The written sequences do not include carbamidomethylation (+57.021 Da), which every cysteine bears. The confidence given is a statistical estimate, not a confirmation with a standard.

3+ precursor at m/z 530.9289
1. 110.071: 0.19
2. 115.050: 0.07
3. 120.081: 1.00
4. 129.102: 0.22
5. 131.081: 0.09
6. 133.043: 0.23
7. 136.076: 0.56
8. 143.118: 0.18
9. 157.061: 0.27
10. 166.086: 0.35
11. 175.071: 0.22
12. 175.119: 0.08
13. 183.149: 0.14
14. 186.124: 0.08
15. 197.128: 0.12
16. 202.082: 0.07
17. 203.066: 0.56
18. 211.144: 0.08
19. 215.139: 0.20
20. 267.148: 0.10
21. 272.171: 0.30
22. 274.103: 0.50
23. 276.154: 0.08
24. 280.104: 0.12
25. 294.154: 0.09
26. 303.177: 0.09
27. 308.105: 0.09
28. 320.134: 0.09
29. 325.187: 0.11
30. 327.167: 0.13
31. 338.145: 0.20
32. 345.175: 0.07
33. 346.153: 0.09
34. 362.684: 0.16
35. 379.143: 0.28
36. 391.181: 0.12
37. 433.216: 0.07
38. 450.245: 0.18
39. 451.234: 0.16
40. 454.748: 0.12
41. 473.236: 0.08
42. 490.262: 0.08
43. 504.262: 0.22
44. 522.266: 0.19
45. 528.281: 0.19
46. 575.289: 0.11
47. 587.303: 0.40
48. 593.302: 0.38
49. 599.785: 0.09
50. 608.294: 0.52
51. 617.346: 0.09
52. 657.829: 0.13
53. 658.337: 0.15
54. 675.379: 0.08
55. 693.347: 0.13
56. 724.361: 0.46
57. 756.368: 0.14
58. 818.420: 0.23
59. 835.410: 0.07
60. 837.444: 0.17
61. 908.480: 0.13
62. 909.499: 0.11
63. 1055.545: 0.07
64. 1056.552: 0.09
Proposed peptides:
1. EAHLAAYCGKPINF, confident
Formula: C72H107N19O20S
Calculated monoisotopic mass: 1589.7660 Da
Backbone bonds with an ion: 9 of 13
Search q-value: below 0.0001
Source protein: Dihydrolipoyl dehydrogenase (A0A7M7G3F1)
Stretches of unproven order: E1-H3, G9-K10, I12-N13
Marked peaks: y1 +F (166.086), y4 +PIN (490.262), y6 +GK (675.379), y7 +C (835.410), b3 +EAH (338.145), b4 +L (451.234), b5 +A (522.266), b6 +A (593.302), b7 +Y (756.368), b11++ (599.785), y4-NH3 (473.236), b3-H2O (320.134), b4-H2O (433.216), b5-H2O (504.262), b6-H2O (575.289), int(PIN) (325.187), int(CGK) (346.153), H immonium (110.071), F immonium (120.081), C(cam) immonium (133.043), Y immonium (136.076)
Likely interfering peptide: SDAVCFAIHHFAGR (3+, m/z 529.92): y1 (175.119), b2 (203.066), b3 (274.103), y3 (303.177), y4 (450.245), y5 (587.303), y6 (724.361), y7 (837.444), y8 (908.480), y9 (1055.545)

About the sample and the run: This sample is of Nasonia vitripennis origin. Digestion protease: trypsin. For these measurements the instrument was Q Exactive HF.